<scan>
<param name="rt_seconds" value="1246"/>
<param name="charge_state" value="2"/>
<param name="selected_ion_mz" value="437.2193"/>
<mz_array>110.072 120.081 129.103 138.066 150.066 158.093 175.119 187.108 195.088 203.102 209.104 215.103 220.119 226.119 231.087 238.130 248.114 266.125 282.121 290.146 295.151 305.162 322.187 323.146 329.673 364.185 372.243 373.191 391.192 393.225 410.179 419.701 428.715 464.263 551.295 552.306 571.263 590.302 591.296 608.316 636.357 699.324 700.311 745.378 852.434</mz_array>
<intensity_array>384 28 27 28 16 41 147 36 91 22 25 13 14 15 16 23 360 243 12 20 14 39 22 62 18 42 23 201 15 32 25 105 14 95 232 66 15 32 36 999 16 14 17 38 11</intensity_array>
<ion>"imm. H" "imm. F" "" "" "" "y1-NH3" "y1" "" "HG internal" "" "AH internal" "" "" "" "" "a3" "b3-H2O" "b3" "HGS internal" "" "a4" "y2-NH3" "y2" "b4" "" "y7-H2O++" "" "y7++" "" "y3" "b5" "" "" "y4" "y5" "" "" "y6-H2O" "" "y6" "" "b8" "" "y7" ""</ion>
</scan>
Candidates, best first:
1) GAHGSAAFR: secure, 99%
Mods: none
Chemical formula: C37H56N14O11
Theoretical neutral mass: 872.4253 Da
From protein: Gamma-glutamylaminecyclotransferase (GGACT, Q9BVM4)
Residues: 23-31
Organism: Homo sapiens
Order not fixed by the main ion series: G1-A2

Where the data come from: Biological source: Homo sapiens. Fragmentation | HCD.